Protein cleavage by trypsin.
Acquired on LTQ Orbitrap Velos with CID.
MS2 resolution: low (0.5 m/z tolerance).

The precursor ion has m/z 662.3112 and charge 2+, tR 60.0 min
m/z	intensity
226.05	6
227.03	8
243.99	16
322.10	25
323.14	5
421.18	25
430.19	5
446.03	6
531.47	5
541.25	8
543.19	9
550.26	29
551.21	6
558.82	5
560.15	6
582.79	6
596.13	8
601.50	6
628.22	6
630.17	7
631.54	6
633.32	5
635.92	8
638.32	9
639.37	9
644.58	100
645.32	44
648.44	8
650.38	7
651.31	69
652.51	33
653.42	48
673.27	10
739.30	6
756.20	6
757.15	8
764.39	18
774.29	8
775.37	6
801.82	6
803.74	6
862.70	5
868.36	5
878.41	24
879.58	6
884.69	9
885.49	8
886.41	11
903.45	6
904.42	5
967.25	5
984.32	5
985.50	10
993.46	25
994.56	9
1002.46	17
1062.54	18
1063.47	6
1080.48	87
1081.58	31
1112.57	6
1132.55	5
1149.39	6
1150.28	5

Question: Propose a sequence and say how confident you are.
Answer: DQSDNLTEVFR 0.99

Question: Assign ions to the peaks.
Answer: 226.05 is b2-H2O, 227.03 is b2-NH3, 243.99 is b2, 322.10 is y2, 421.18 is y3, 446.03 is b4, 543.19 is b5-NH3, 550.26 is y4, 551.21 is y4 M+1, 560.15 is b5, 633.32 is y5-H2O, 651.31 is y5, 653.42 is parent-H2O++, 673.27 is b6, 756.20 is b7-H2O, 764.39 is y6, 774.29 is b7, 878.41 is y7, 879.58 is y7 M+1, 903.45 is b8, 984.32 is b9-H2O, 993.46 is y8, 994.56 is y8 M+1, 1002.46 is b9, 1062.54 is y9-H2O, 1080.48 is y9, 1081.58 is y9 M+1, 1132.55 is b10-NH3, 1149.39 is b10, 1150.28 is b10 M+1

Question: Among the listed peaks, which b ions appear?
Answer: b2, b4, b5, b6, b7, b8, b9 and b10.

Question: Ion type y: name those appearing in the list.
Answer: y2, y3, y4, y5, y6, y7, y8 and y9.

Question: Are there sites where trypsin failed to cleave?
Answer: Missed cleavages: none.